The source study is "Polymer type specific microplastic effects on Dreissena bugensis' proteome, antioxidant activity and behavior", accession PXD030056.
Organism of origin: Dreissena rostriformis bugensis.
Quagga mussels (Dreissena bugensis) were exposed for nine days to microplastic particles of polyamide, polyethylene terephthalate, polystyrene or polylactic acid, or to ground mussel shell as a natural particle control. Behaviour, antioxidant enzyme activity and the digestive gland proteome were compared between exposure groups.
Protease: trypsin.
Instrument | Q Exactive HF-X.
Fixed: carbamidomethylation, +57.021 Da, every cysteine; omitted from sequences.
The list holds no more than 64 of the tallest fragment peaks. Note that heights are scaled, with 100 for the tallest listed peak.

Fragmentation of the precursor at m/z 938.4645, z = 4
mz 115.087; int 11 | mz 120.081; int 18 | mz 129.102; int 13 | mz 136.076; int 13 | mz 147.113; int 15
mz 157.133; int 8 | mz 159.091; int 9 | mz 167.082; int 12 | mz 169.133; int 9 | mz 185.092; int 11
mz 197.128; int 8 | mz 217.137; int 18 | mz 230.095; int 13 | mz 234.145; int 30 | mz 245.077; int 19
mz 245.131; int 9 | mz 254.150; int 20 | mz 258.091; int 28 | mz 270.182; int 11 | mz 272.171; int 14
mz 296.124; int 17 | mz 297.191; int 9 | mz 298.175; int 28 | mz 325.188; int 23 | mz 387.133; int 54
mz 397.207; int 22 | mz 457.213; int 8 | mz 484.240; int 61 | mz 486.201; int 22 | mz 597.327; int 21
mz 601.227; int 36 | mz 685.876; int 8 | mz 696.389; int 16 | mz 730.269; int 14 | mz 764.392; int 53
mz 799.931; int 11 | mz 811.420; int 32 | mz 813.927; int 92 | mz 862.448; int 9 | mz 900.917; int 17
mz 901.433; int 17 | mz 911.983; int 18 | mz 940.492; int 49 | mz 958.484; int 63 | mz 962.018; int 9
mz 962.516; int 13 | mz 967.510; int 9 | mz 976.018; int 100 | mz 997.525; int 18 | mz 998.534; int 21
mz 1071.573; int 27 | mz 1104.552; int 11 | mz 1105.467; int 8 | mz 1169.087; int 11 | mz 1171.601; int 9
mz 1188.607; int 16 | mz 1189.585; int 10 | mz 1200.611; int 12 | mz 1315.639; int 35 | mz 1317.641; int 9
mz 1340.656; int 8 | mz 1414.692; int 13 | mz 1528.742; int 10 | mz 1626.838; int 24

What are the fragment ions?
147.113 y1; 234.145 y2; 397.207 y3; 484.240 y4; 597.327 y5; 696.389 y6; 811.420 y7; 958.484 y8; 1071.573 y9; 1200.611 y10; 1315.639 y11; 1414.692 y12; 900.917 y15++; 1189.585 y32+++; 1188.607 b11; 764.392 b14++; 1626.838 b15; 813.927 b15++; 862.448 b16++; 911.983 b17++; 940.492 b18++; 976.018 b19++; 1104.552 b21++; 1169.087 b22++; 1340.656 b25++; 129.102 y1-H2O; 157.133 a2; 169.133 int. VP-CO; 197.128 int. VP; 230.095 int. PC-CO; 245.077 int. DE; 254.150 int. PVG; 258.091 int. PC; 325.188 int. PVGA; 387.133 int. PCE; 486.201 int. PCEV; 601.227 int. PCEVD; 730.269 int. PCEVDE; 120.081 imm F; 136.076 imm Y

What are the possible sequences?
1) ALELDALHTSHPIEVPVGAPCEVDEIFDVISYSK (very strong)

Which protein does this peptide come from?
Aminopeptidase (DPMN_188354, A0A9D4DQQ9, Dreissena polymorpha), residues 446 to 479.

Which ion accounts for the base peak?
m/z 976.018: b19++, the first 19 residues (ALELDALHTSHPIEVPVGA), charge 2+.

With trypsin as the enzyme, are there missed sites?
None.